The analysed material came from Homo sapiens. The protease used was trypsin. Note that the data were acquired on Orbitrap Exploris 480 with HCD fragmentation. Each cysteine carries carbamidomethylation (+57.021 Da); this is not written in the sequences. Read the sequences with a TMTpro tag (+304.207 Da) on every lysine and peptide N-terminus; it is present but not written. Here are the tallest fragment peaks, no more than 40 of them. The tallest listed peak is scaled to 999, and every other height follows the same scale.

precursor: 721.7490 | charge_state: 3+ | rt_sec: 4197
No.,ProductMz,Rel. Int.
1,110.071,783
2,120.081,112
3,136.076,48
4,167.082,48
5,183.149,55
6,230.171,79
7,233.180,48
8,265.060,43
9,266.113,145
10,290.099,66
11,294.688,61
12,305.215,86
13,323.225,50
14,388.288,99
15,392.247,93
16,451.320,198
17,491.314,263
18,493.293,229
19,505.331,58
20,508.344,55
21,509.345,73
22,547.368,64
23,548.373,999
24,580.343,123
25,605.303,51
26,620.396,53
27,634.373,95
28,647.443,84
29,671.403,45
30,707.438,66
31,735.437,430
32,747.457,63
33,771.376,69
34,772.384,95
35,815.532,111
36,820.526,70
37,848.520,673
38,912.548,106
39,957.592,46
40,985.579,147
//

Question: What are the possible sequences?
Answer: {"SVPFIHVPS[Phospho]PAVPK": "99%"}

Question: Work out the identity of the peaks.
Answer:
* 548.37 = y2
* 110.07 = immonium H
* 848.52 = b5
* 735.44 = b4
* 491.31 = b2
* 493.29 = b6^2
* 451.32 = y1
* 985.58 = b6
* 120.08 = immonium F
* 815.53 = y5
* 392.25 = b1
* 305.22 = intact tag
* 647.44 = y3
* 820.53 = a5
* 707.44 = a4
* 265.06 = internal-PS[Phospho]

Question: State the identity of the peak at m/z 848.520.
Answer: Peak at m/z 848.520, assigned b5: the first 5 residues (SVPFI), charge 1+.

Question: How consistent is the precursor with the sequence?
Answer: Since the calculated m/z is 721.7456, the error works out to +4.7 ppm.

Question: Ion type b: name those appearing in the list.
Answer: b1, b2, b4, b5 and b6.